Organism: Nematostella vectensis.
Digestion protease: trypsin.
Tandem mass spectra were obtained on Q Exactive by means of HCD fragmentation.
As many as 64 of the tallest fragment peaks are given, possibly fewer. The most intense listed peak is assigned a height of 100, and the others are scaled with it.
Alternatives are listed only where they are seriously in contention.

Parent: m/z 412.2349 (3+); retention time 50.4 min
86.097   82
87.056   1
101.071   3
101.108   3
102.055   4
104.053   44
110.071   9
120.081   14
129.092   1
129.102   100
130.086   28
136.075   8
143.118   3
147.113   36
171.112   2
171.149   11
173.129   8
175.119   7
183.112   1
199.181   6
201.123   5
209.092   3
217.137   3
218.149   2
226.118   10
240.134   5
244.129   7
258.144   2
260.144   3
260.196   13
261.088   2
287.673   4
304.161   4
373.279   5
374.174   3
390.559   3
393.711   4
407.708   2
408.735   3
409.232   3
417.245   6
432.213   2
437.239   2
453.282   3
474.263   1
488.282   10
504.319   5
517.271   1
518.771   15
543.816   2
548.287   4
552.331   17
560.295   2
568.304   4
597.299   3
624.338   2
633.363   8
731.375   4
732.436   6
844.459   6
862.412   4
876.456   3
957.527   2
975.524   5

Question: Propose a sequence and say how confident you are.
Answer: MKDKVEMIIK (secure, 99%)

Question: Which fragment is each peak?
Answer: 147.113 is y1+ | 260.196 is y2+ | 373.279 is y3+ | 504.319 is y4+ | 633.363 is y5+ | 732.436 is y6+ | 488.282 is y8++ | 552.331 is y9++ | 260.144 is b2+ | 731.375 is b6+ | 862.412 is b7+ | 129.102 is y1-H2O+ | 130.086 is y1-NH3+ | 957.527 is y8-H2O+ | 543.816 is y9-NH3++ | 244.129 is internal KD | 261.088 is internal EM | 374.174 is internal EMI | 86.097 is immonium L/I | 101.108 is immonium K | 102.055 is immonium E | 104.053 is immonium M